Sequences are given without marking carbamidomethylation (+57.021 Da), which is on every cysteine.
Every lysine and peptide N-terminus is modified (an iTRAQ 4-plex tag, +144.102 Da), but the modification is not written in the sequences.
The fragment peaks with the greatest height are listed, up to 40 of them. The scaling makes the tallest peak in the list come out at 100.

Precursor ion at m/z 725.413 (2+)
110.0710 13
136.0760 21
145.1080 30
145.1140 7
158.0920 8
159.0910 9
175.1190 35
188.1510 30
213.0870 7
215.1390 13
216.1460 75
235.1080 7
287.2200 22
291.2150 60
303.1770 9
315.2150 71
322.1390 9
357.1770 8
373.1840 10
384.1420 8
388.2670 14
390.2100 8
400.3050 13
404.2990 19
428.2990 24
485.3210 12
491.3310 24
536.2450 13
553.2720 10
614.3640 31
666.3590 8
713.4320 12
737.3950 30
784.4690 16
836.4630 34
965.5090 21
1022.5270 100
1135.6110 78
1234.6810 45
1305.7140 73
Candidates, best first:
#1 AVLGEVALYSGAR (confidence 99%)
Chemical formula: C62[13C]3H108N17[15N]O19
Matched intensity: 75%
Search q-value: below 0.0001
Observed mass: 1448.811 Da
Residues the ladder does not order: G11-A12
Fragment ions:
175.1190	y1
303.1770	y3
390.2100	y4
553.2720	y5
666.3590	y6
737.3950	y7
836.4630	y8
965.5090	y9
1022.5270	y10
1135.6110	y11
1234.6810	y12
216.1460	b1
315.2150	b2
428.2990	b3
485.3210	b4
614.3640	b5
713.4320	b6
784.4690	b7
158.0920	y1-NH3
373.1840	y4-NH3
536.2450	y5-NH3
188.1510	a1
287.2200	a2
400.3050	a3
357.1770	int(GEVA)
136.0760	imm Y
145.1080	cleaved tag

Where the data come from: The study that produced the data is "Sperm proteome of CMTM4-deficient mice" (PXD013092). Sampled organism(s): Mus musculus. Experimental condition: material: sperm; itraq mix: Cmtm4 knockout and wild type. The protein sample was treated with trypsin for digestion. Instrument of acquisition: Q Exactive.